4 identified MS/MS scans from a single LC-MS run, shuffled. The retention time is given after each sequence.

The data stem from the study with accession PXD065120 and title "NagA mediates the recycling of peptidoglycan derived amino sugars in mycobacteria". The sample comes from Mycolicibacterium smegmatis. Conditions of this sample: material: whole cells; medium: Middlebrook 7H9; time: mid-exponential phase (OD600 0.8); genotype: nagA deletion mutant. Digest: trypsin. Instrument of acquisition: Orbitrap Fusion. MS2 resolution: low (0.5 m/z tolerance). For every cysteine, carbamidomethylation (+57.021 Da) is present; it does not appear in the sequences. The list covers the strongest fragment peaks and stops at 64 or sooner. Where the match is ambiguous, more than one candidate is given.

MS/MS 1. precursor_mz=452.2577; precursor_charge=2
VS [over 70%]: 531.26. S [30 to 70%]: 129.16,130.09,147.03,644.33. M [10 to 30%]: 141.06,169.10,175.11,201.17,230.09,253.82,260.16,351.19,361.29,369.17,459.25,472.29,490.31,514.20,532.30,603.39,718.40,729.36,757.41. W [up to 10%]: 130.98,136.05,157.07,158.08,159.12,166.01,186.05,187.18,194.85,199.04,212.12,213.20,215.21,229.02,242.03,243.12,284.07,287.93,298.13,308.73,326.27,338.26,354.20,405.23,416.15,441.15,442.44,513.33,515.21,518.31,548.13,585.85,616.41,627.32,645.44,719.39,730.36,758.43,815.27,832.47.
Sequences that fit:
* RMQDILK 90%
Peaks accounted for:
ion	m/z
a1	129.16
y1	147.03
y2-NH3	243.12
y2 or a2	260.16
y5 2+	308.73
b3	416.15
b4-NH3	514.20
b4-NH3 iso1	515.21
b4	531.26
b4 iso1	532.30
y5	616.41
b5-NH3	627.32
b5	644.33
b5 iso1	645.44
y6-H2O	729.36
b6	757.41
b6 iso1	758.43
Retention time: 27.3 min

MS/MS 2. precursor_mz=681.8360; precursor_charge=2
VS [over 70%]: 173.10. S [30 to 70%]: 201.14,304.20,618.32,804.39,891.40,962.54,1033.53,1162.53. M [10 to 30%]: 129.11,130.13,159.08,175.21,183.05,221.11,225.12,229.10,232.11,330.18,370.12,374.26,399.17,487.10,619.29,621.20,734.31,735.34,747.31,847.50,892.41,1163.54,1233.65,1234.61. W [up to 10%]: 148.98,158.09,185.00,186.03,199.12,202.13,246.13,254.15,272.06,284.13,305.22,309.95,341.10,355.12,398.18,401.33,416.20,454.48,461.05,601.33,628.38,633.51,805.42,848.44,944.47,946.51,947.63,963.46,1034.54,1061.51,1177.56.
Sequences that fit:
* TVEAASGEPFGAAR 99%
Peaks accounted for:
ion	m/z
y1-NH3	158.09
a2	173.10
y1	175.21
b2-H2O	183.05
b2	201.14
y2-NH3	229.10
y2	246.13
b3	330.18
y4	374.26
b4	401.33
y6-NH3	601.33
y6	618.32
y6 iso1	619.29
y7	747.31
y8	804.39
y8 iso1	805.42
y9	891.40
y9 iso1	892.41
y10-H2O	944.47
y10	962.54
y10 iso1	963.46
y11	1033.53
y11 iso1	1034.54
y12	1162.53
y12 iso1	1163.54
Retention time: 36.2 min

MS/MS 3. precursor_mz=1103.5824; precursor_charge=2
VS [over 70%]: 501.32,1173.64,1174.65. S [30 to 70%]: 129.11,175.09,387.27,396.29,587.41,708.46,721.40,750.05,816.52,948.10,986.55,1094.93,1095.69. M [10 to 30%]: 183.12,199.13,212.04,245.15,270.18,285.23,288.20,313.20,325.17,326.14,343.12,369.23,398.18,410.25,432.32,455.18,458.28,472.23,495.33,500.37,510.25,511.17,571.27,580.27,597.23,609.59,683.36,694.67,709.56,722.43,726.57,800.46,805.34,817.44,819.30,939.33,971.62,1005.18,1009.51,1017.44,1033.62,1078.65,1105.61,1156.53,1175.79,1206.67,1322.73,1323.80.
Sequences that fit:
* VVNPLGQPIDGQGDIAAETRR 99%
Peaks accounted for:
ion	m/z
y1	175.09
b2	199.13
a3	285.23
b3	313.20
b4	410.25
y3	432.32
a5	495.33
b6	580.27
y11 2+	587.41
b7	708.46
y14 2+	750.05
y7	816.52
y7 iso1	817.44
y9-NH3	971.62
b10	1033.62
parent-H2O 2+	1094.93
y11	1173.64
y11 iso1	1174.65
Retention time: 56.4 min

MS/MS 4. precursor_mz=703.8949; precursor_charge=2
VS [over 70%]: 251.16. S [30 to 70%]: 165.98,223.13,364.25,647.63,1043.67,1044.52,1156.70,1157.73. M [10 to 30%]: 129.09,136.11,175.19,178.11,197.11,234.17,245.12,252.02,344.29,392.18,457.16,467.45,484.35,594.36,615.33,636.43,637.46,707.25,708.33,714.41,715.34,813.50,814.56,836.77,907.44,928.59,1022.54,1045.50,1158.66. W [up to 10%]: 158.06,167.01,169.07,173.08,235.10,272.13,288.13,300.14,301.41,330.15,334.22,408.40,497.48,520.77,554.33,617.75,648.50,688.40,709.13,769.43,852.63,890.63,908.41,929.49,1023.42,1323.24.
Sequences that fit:
* IHLDDVVMPVLR 99%
Peaks accounted for:
ion	m/z
y1-NH3	158.06
y1	175.19
a2	223.13
b2	251.16
y2	288.13
b3	364.25
y4	484.35
b5	594.36
y5	615.33
y11 2+	647.63
y6	714.41
y7	813.50
y8	928.59
y8 iso1	929.49
y9	1043.67
y10	1156.70
Retention time: 76.3 min